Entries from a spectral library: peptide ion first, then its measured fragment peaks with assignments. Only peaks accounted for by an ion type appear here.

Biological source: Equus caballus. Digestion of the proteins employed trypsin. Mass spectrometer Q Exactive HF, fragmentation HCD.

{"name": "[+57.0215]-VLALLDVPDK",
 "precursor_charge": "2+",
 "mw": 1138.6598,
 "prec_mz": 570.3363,
 "mz": [129.102, 130.087, 147.113, 185.128, 197.128, 213.087, 242.186, 270.181, 341.180, 341.219, 342.203, 359.192, 413.237, 458.259, 573.285, 686.374, 799.463, 870.492, 983.581],
 "int": [100, 7, 11, 9, 6, 5, 64, 17, 5, 15, 6, 64, 13, 13, 6, 8, 7, 23, 9],
 "ann": ["a1", "y1-NH3", "y1", "internal LA", "internal VP", "internal PD", "a2", "b2", "y3-H2O", "b3", "internal LLD", "y3", "internal ALLD", "y4", "y5", "y6", "y7", "y8", "y9"]}
ID confidence: 0.85

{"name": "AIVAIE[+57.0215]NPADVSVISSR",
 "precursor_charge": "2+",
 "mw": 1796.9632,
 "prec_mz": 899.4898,
 "mz": [143.118, 157.133, 171.113, 175.119, 185.129, 284.197, 300.155, 301.115, 327.239, 349.183, 355.234, 371.193, 414.195, 462.268, 468.319, 648.371, 654.385, 747.436, 862.462, 933.500, 1030.553, 1144.597, 1330.660, 1443.745, 1514.786],
 "int": [7, 18, 6, 11, 35, 53, 12, 6, 7, 17, 59, 14, 5, 15, 8, 17, 6, 29, 12, 7, 100, 65, 43, 18, 15],
 "ann": ["internal VA-CO", "a2", "internal VA", "y1", "b2", "b3", "internal IE[+57.0215]", "internal E[+57.0215]N", "a4", "y3", "b4", "internal AIE[+57.0215]", "internal IE[+57.0215]N", "y4", "b5", "y6", "b6", "y7", "y8", "y9", "y10", "y11", "y12", "y13", "y14"]}
ID confidence: 0.90